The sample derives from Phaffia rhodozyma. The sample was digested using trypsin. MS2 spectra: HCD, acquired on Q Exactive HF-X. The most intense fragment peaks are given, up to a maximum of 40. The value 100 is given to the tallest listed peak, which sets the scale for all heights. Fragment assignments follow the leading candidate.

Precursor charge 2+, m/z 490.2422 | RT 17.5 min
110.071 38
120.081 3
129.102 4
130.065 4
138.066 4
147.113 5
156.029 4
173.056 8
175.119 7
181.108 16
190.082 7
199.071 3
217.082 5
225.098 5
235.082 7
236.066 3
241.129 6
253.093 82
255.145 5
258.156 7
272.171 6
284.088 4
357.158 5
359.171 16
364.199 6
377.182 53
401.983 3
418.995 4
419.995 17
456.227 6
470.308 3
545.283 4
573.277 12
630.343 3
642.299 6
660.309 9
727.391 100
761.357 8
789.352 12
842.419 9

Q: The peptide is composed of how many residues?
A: A total of 8 residues.

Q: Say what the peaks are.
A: 110.071: H immonium, 175.119: y1+, 225.098: a2+, 235.082: b2-H2O+, 253.093: b2+, 255.145: y2-NH3+, 272.171: y2+, 357.158: int PC[Carbamidomethyl]V, 364.199: y6++, 456.227: int PC[Carbamidomethyl]VV, 470.308: y4+, 630.343: y5+, 727.391: y6+, 842.419: y7+

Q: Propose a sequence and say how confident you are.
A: HDPC[Carbamidomethyl]VVPR 99%